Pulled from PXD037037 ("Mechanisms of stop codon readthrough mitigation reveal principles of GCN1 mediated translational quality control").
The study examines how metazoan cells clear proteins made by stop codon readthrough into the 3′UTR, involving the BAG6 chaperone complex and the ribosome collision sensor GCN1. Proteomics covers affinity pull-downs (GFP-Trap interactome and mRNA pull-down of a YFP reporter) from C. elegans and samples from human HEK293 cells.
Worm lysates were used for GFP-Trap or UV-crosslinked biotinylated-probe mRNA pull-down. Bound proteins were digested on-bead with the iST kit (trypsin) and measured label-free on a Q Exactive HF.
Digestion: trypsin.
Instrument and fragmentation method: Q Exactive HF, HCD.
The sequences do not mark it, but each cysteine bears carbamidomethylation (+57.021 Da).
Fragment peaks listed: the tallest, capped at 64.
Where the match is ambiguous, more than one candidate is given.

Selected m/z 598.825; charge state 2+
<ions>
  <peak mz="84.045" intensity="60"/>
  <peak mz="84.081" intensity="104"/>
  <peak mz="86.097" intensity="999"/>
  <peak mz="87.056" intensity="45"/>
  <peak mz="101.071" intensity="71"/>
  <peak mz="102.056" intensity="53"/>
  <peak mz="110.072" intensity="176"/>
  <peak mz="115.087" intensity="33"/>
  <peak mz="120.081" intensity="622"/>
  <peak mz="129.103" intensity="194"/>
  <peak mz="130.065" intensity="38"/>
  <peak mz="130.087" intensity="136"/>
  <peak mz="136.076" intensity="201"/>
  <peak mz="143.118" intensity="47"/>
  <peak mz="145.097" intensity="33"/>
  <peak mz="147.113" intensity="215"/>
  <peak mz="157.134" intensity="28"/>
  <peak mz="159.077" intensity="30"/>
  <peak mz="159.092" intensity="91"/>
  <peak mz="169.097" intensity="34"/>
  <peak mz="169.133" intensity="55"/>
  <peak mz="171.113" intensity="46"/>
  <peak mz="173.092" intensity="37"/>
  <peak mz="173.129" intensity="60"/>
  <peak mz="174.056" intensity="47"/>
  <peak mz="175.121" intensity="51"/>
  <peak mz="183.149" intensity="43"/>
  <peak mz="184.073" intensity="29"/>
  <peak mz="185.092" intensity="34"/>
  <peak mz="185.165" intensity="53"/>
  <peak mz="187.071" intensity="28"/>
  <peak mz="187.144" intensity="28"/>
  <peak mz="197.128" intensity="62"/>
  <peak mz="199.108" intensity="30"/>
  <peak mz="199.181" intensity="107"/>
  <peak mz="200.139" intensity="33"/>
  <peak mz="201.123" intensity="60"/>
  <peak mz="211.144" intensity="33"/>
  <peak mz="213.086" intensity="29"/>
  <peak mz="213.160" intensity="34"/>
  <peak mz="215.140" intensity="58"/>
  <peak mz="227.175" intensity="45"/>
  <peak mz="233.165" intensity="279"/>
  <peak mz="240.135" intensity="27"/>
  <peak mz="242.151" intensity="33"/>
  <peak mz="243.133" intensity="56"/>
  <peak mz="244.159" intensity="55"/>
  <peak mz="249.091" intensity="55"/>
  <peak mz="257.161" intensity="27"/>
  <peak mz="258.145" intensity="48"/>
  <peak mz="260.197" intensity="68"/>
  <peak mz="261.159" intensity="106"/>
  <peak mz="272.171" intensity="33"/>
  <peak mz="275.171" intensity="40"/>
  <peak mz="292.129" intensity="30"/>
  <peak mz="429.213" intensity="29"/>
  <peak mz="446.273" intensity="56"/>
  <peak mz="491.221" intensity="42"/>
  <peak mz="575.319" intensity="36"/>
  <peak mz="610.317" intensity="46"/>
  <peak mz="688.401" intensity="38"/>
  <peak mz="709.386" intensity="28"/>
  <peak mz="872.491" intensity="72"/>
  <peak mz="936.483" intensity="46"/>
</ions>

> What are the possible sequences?
LFTM[+15.9949]IEWIK (prob. 0.99)

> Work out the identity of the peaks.
  84.045 imm(E-H2O)
  84.081 imm(K-NH3)
  86.097 imm(L/I)
  102.056 imm(E)
  120.081 imm(F)
  129.103 y1-H2O
  130.087 y1-NH3
  147.113 y1
  159.092 imm(W)
  215.140 internal-IE-CO
  233.165 a2
  243.133 internal-IE
  249.091 internal-TM[+15.9949]
  260.197 y2
  261.159 b2
  429.213 internal-IEW
  446.273 y3
  575.319 y4
  688.401 y5
  872.491 y7-CH4SO
  936.483 y7